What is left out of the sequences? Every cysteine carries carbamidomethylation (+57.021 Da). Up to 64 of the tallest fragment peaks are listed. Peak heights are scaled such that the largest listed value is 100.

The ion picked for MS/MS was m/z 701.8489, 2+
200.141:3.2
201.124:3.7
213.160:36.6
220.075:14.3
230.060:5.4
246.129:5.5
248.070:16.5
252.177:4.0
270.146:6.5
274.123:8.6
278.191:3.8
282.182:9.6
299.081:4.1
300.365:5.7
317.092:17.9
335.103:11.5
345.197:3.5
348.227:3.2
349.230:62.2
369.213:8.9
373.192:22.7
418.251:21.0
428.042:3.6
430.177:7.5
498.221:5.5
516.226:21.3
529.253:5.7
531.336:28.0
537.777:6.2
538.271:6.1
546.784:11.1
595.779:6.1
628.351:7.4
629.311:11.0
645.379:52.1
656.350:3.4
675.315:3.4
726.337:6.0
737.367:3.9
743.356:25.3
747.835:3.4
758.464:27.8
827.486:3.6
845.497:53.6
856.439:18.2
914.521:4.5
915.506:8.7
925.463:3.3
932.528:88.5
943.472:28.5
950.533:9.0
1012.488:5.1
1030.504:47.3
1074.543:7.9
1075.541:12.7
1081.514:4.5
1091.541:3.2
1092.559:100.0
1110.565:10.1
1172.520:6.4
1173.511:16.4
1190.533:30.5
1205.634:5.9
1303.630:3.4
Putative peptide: VLCSSLNLS[Phospho]PAR[Label:13C(6)] (confidence 0.99)
Modified residues: phosphorylation on S9 and a heavy SILAC label on R12
Formula: C49[13C]6H98N17O21PS
Backbone bonds with an ion: 10 of 11
Protein match: Transcriptional adapter 2-beta (TADA2B, Q86TJ2)
Measured neutral mass: 1401.683 Da
Residues the ladder does not order: A11-R12
Peak labels:
mz,ion
1092.559,y10-H3PO4+
932.528,y9-H3PO4+
349.230,y3+
845.497,y8-H3PO4+
645.379,y6-H3PO4+
1030.504,y9+
213.160,b2+
1190.533,y10+
943.472,y8+
531.336,y5-H3PO4+
758.464,y7-H3PO4+
743.356,y6+
373.192,b3+
516.226,y4+
418.251,y4-H3PO4+
856.439,y7+
317.092,internal CSS-H2O
248.070,internal CS
1173.511,y10-NH3+
220.075,internal CS-CO
335.103,internal CSS
546.784,y10-H3PO4++
629.311,y5+
274.123,internal LC
1172.520,y10-H2O+
1205.634,y11-H3PO4+
246.129,internal LC-CO
498.221,y4-H2O+
230.060,internal CS-H2O
1012.488,y9-H2O+
252.177,y2+
201.124,internal SL
345.197,a3+
1303.630,y11+
925.463,y8-H2O+

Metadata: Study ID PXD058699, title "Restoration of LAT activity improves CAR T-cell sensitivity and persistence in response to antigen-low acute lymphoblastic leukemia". Species: Homo sapiens. SDS/TCEP lysis, SP3 digestion with Lys-C/trypsin, TiO2 then Fe-NTA phosphopeptide enrichment, high-pH C18 fractionation into 12 concatenated fractions; SILAC (light/medium/heavy) analysed on Q Exactive HF-X. For digestion, trypsin was used. MS2 spectra: HCD, acquired on Q Exactive HF-X.